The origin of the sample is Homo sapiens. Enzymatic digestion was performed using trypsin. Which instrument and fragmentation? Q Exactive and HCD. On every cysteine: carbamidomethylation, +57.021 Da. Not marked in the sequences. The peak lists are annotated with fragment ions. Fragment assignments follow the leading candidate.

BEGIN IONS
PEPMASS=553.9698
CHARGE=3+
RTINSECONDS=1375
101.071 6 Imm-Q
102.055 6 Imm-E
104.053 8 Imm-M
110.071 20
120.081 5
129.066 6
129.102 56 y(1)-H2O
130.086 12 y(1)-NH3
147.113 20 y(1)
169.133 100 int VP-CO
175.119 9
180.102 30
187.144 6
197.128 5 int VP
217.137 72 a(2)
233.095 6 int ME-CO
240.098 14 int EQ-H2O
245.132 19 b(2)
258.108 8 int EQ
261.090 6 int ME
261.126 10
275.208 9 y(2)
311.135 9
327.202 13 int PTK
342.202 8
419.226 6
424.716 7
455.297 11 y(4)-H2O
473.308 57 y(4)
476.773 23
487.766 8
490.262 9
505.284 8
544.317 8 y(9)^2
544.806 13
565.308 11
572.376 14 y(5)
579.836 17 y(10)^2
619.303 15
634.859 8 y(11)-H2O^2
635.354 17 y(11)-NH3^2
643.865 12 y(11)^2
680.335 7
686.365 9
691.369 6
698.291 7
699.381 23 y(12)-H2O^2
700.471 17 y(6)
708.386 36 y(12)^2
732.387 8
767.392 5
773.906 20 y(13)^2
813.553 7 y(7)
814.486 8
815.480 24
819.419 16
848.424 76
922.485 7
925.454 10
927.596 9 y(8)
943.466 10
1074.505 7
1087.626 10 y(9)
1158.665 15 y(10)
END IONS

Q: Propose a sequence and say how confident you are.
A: LMEQACNIKVPTKK
Confidence: confident

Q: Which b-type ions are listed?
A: b2.

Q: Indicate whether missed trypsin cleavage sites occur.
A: The sequence shows 2: after K9 and K13.